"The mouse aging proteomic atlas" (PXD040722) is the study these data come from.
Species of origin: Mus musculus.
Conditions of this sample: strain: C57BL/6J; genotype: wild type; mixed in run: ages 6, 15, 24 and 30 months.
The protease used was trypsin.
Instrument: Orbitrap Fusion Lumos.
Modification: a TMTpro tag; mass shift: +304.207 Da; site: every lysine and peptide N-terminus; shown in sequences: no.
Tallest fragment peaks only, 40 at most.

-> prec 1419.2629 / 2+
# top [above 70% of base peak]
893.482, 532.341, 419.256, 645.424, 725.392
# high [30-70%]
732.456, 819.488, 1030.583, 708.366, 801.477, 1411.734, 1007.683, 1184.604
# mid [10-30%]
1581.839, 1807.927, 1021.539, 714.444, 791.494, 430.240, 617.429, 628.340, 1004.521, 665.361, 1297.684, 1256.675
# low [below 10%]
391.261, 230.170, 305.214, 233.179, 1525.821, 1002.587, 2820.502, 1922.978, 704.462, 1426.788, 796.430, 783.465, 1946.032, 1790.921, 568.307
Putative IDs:
* NLLSSPNPEGINIYQPAPPTGPTR | high
Mods: only the fixed ones; Elemental formula: C120[13C]7H202N32[15N]2O39; Calculated monoisotopic mass: 2836.5044 Da; Mass error: +2.4 ppm; Bond coverage: 16 of 23; Residues the ladder does not order: P6-N7, P8-E9, G10-I11, P19-T20, G21-R24
Annotated peaks: 305.214 whole tag | 391.261 a1 | 419.256 b1 | 430.240 y4 | 532.341 b2 | 617.429 a3 | 628.340 y6 | 645.424 b3 | 704.462 a4 | 708.366 y7-NH3 | 714.444 b4-H2O | 725.392 y7 | 732.456 b4 | 791.494 a5 | 796.430 y8 | 801.477 b5-H2O | 819.488 b5 | 893.482 y9 | 1002.587 a7 | 1004.521 y10-NH3 | 1021.539 y10 | 1030.583 b7 | 1184.604 y11 | 1256.675 b9 | 1297.684 y12 | 1411.734 y13 | 1426.788 b11 | 1581.839 y15 | 1807.927 y17